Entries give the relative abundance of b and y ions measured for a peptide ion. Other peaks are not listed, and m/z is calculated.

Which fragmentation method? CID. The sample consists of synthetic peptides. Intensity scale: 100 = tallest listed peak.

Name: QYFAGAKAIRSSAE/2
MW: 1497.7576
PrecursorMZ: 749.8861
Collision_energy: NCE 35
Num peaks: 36
219.098 2 y2
292.129 8 b2
306.130 1 y3
367.196 1 y7 2+
393.162 3 y4
419.216 1 b8 2+
431.243 4 y8 2+
439.198 26 b3
466.762 5 y9 2+
495.272 12 y10 2+
510.235 7 b4
530.791 21 y11 2+
549.263 49 y5
553.809 7 b10 2+
567.256 4 b5
597.325 6 b11 2+
604.325 76 y12 2+
638.293 9 b6
640.841 5 b12 2+
662.347 53 y6
676.359 22 b13 2+
685.857 33 y13 2+
733.384 81 y7
766.388 3 b7
837.425 9 b8
861.479 77 y8
932.516 35 y9
950.509 12 b9
989.537 100 y10
1060.575 68 y11
1106.611 3 b10
1193.643 1 b11
1207.643 49 y12
1280.675 1 b12
1351.712 1 b13
1370.706 1 y13

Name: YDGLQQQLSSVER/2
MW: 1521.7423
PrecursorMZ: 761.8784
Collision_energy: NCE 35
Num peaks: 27
279.098 5 b2
304.162 10 y2
336.119 13 b3
403.230 20 y3
409.722 1 y7 2+
449.203 7 b4
490.262 37 y4
537.781 7 y9 2+
577.262 93 b5
577.294 93 y5
594.323 4 y10 2+
622.833 13 y11 2+
680.347 3 y12 2+
690.378 54 y6
705.320 12 b6
818.437 52 y7
833.379 12 b7
946.463 100 b8
946.495 100 y8
1033.495 10 b9
1074.554 55 y9
1120.527 3 b10
1187.638 3 y10
1219.595 4 b11
1244.659 7 y11
1348.638 6 b12
1359.686 1 y12

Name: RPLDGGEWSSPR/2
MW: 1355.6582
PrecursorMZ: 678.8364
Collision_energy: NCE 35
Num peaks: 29
254.161 3 b2
272.172 3 y2
359.204 2 y3
363.182 1 b7 2+
367.245 3 b3
381.182 1 y6 2+
409.693 1 y7 2+
438.204 1 y8 2+
446.236 2 y4
456.222 1 b8 2+
482.272 77 b4
495.717 1 y9 2+
539.294 1 b5
543.254 1 b10 2+
591.781 1 b11 2+
596.315 2 b6
600.786 5 y11 2+
632.315 28 y5
725.358 18 b7
761.358 1 y6
818.379 2 y7
875.401 100 y8
911.437 5 b8
990.428 11 y9
998.469 4 b9
1085.501 11 b10
1103.512 5 y10
1182.554 3 b11
1200.564 18 y11

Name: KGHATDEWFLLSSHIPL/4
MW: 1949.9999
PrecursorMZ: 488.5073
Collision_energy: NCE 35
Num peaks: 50
162.095 1 b3 2+
165.761 1 b5 3+
186.124 1 b2
204.103 1 b6 3+
229.155 24 y2
240.152 1 y4 2+
247.117 1 b7 3+
248.137 1 b5 2+
305.651 1 b6 2+
309.144 1 b8 3+
323.183 1 b3
327.184 9 y6 2+
342.239 5 y3
358.166 8 b9 3+
370.172 2 b7 2+
383.727 16 y7 2+
394.220 1 b4
395.861 24 b10 3+
433.556 23 b11 3+
440.269 10 y8 2+
462.566 14 b12 3+
463.212 98 b8 2+
479.298 14 y4
491.577 1 b13 3+
495.267 1 b5
536.746 83 b9 2+
537.263 83 b14 3+
566.330 25 y5
574.958 6 b15 3+
589.302 2 y15 3+
593.288 100 b10 2+
606.842 7 y10 2+
607.309 7 b16 3+
608.309 18 y16 3+
610.294 4 b6
649.830 18 b11 2+
653.362 41 y6
671.364 1 y11 2+
693.346 2 b12 2+
739.337 1 b7
766.446 20 y7
779.401 1 y13 2+
805.392 73 b14 2+
861.934 14 b15 2+
879.530 2 y8
910.460 1 b16 2+
925.416 1 b8
1026.598 1 y9
1072.485 1 b9
1185.569 1 b10

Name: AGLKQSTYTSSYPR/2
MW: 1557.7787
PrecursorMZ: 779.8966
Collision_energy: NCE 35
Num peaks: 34
242.150 4 b3
272.172 12 y2
370.245 11 b4
425.227 1 b8 2+
435.235 12 y3
437.209 21 y7 2+
487.733 1 y8 2+
498.303 30 b5
519.267 2 b10 2+
522.267 16 y4
531.249 1 y9 2+
562.783 4 b11 2+
585.336 10 b6
595.278 1 y10 2+
609.299 23 y5
644.314 1 b12 2+
659.325 25 y11 2+
686.383 10 b7
692.841 4 b13 2+
710.347 31 y6
715.867 26 y12 2+
744.378 17 y13 2+
849.446 12 b8
873.410 30 y7
950.494 7 b9
974.458 31 y8
1037.526 4 b10
1061.490 100 y9
1124.558 15 b11
1189.548 97 y10
1287.622 9 b12
1317.643 4 y11
1384.674 2 b13
1430.727 2 y12

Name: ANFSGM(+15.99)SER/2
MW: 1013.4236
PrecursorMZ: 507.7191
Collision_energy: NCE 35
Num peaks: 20
175.119 4 y1
186.087 31 b2
269.618 1 y4 2+
298.129 1 y5 2+
304.162 3 y2
333.156 28 b3
341.645 1 y6 2+
391.194 14 y3
415.179 65 y7 2+
420.188 17 b4
472.201 15 y8 2+
477.209 5 b5
538.229 8 y4
595.250 71 y5
624.245 4 b6
682.282 100 y6
711.277 1 b7
829.351 83 y7
840.319 3 b8
943.394 1 y8

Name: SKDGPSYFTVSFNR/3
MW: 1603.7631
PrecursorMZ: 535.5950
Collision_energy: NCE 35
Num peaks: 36
166.084 1 b3 2+
175.119 1 y1
216.134 7 b2
218.619 1 y3 2+
243.121 1 b5 2+
262.135 2 y4 2+
289.162 5 y2
311.669 6 y5 2+
331.161 2 b3
362.193 5 y6 2+
368.169 2 b7 2+
388.183 1 b4
435.727 7 y7 2+
436.230 36 y3
441.703 7 b8 2+
485.235 2 b5
492.227 17 b9 2+
517.259 5 y8 2+
523.262 100 y4
541.761 1 b10 2+
560.775 1 y9 2+
572.267 3 b6
585.277 15 b11 2+
609.301 2 y10 2+
622.331 25 y5
637.812 1 y11 2+
658.812 3 b12 2+
695.325 3 y12 2+
715.833 1 b13 2+
723.378 18 y6
735.331 9 b7
759.373 1 y13 2+
870.447 2 y7
882.399 8 b8
983.447 5 b9
1082.515 1 b10

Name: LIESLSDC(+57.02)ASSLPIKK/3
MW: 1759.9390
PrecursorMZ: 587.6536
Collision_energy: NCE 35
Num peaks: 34
227.175 55 b2
243.176 3 y4 2+
275.208 1 y2
343.234 1 y6 2+
356.218 12 b3
386.750 2 y7 2+
388.292 1 y3
422.269 1 y8 2+
443.250 6 b4
485.345 6 y4
502.284 10 y9 2+
556.334 9 b5
559.797 16 y10 2+
598.429 1 y5
603.313 82 y11 2+
643.366 2 b6
659.855 30 y12 2+
685.461 2 y6
703.371 100 y13 2+
772.493 3 y7
807.924 1 b15 2+
824.435 47 y15 2+
843.530 2 y8
918.424 1 b8
989.461 1 b9
1003.560 2 y9
1076.493 1 b10
1118.587 1 y10
1163.525 1 b11
1205.620 1 y11
1276.609 1 b12
1318.703 1 y12
1405.736 1 y13
1486.746 1 b14

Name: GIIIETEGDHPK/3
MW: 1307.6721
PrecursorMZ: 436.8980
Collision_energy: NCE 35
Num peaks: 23
147.113 1 y1
171.113 4 b2
191.116 1 y3 2+
244.166 1 y2
277.140 1 y5 2+
284.197 2 b3
341.661 1 y6 2+
381.224 1 y3
392.185 1 y7 2+
397.281 1 b4
456.707 3 y8 2+
496.251 1 y4
513.249 21 y9 2+
526.324 1 b5
553.273 1 y5
569.791 100 y10 2+
626.333 1 y11 2+
627.371 1 b6
682.315 1 y6
756.414 1 b7
783.363 1 y7
912.406 1 y8
928.462 1 b9

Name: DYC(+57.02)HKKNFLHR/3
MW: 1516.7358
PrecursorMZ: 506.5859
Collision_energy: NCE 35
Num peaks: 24
175.119 41 y1
213.135 5 y3 2+
279.098 12 b2
312.178 28 y2
343.690 7 y5 2+
407.738 72 y6 2+
416.692 64 b6 2+
425.262 50 y3
439.128 21 b3
471.785 71 y7 2+
473.714 45 b7 2+
540.315 100 y8 2+
547.248 26 b8 2+
572.330 49 y4
576.187 20 b4
603.790 36 b9 2+
620.330 96 y9 2+
672.319 94 b10 2+
686.373 62 y5
704.282 21 b5
814.468 14 y6
832.377 4 b6
942.563 2 y7
946.420 1 b7

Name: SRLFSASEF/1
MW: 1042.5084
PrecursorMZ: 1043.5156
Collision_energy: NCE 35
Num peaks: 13
295.129 1 y2
357.224 7 b3
382.161 2 y3
453.198 1 y4
504.293 9 b4
540.230 2 y5
591.325 5 b5
662.362 8 b6
687.298 3 y6
749.394 11 b7
800.383 3 y7
878.437 100 b8
956.484 5 y8

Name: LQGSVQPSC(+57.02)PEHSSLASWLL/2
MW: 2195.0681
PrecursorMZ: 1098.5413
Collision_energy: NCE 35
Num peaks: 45
386.203 1 b4
431.265 2 y3
485.272 3 b5
518.297 3 y4
589.334 3 y5
613.330 9 b6
620.322 1 y11 2+
660.804 1 b12 2+
700.337 1 y12 2+
702.419 1 y6
704.320 1 b13 2+
710.383 1 b7
789.451 1 y7
792.380 2 y14 2+
797.415 2 b8
804.378 2 b15 2+
839.896 8 b16 2+
856.409 4 y15 2+
876.483 3 y8
883.412 8 b17 2+
905.943 2 y16 2+
957.446 7 b9
976.452 48 b18 2+
977.970 18 y18 2+
1013.541 5 y9
1032.994 100 b19 2+
1041.999 4 y19 2+
1054.499 4 b10
1142.584 1 y10
1183.541 3 b11
1239.637 17 y11
1320.600 4 b12
1399.667 7 y12
1407.632 2 b13
1486.699 2 y13
1494.664 5 b14
1583.752 66 y14
1607.748 13 b15
1678.785 20 b16
1711.811 6 y15
1765.817 7 b17
1810.879 2 y16
1897.911 1 y17
1951.897 1 b18
1954.933 3 y18

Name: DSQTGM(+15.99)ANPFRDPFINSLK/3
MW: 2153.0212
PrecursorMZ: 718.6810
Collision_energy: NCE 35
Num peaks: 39
231.140 1 y4 2+
260.197 1 y2
331.125 2 b3
347.229 1 y3
361.216 1 y6 2+
409.742 6 y7 2+
432.173 9 b4
461.272 2 y4
467.256 1 y8 2+
489.194 3 b5
545.306 7 y9 2+
574.356 3 y5
611.269 5 b11 2+
636.229 7 b6
667.367 27 y11 2+
668.783 16 b12 2+
707.266 49 b7
721.424 1 y6
724.388 4 y12 2+
759.907 24 y13 2+
790.844 2 b14 2+
818.477 12 y7
821.309 8 b8
833.424 21 y14 2+
847.386 2 b15 2+
861.935 91 y15 2+
904.407 3 b16 2+
912.459 100 y16 2+
918.362 3 b9
933.504 7 y8
947.923 5 b17 2+
976.488 10 y17 2+
1004.465 5 b18 2+
1065.431 20 b10
1089.605 1 y9
1236.674 1 y10
1333.726 1 y11
1336.559 1 b12
1433.611 1 b13

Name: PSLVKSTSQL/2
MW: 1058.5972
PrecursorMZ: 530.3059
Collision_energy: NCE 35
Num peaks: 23
185.092 17 b2
260.160 9 y2
263.173 1 b5 2+
298.176 33 b3
306.689 1 b6 2+
332.187 1 y6 2+
347.193 8 y3
357.213 2 b7 2+
397.245 100 b4
400.729 4 b8 2+
438.263 33 y8 2+
448.240 12 y4
464.759 86 b9 2+
525.340 1 b5
535.272 1 y5
612.372 5 b6
663.367 57 y6
713.419 12 b7
762.436 67 y7
800.451 19 b8
875.520 47 y8
928.510 17 b9
962.552 28 y9